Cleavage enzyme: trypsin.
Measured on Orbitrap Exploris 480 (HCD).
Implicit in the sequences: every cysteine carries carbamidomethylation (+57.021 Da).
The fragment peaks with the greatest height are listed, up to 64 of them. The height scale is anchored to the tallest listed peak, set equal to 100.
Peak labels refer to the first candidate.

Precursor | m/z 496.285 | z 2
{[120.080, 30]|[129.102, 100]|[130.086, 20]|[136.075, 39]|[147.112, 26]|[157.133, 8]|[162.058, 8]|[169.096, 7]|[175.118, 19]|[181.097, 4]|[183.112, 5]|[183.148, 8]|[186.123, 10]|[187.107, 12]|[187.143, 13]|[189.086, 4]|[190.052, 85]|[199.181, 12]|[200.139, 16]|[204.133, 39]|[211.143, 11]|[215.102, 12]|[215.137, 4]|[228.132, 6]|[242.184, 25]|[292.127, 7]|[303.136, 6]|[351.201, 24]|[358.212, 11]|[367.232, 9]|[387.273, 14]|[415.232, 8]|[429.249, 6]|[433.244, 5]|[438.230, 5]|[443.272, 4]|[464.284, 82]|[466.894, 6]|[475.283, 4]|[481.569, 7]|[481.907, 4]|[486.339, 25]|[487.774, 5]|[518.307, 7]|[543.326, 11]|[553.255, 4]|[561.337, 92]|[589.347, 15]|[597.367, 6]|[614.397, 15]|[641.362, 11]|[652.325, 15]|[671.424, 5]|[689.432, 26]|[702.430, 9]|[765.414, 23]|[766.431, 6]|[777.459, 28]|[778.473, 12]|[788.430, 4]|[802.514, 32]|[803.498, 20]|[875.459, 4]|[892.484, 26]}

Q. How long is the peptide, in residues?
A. Residue count: 8.

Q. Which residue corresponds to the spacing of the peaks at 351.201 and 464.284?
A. Observed difference: 113.083. Matching residue: leucine or isoleucine (L/I). Residue mass: 113.084.

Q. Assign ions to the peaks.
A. 120.08: F immonium, 129.10: y1-H2O, 130.09: y1-NH3, 147.11: y1, 162.06: a1, 183.15: int. PL-CO, 186.12: y2-H2O, 187.11: y2-NH3, 190.05: b1, 204.13: y2, 211.14: int. PL, 242.18: int. LK, 303.14: b2, 351.20: y3, 358.21: int. PLF, 367.23: b3-CH4SO, 415.23: int. PLFG, 464.28: y4, 487.77: parent-NH3++, 561.34: y5, 641.36: b5, 689.43: y6, 788.43: b6, 802.51: y7

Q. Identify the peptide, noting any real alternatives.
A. [+42.0106]-M[+15.9949]LKPLFGK
Confidence: secure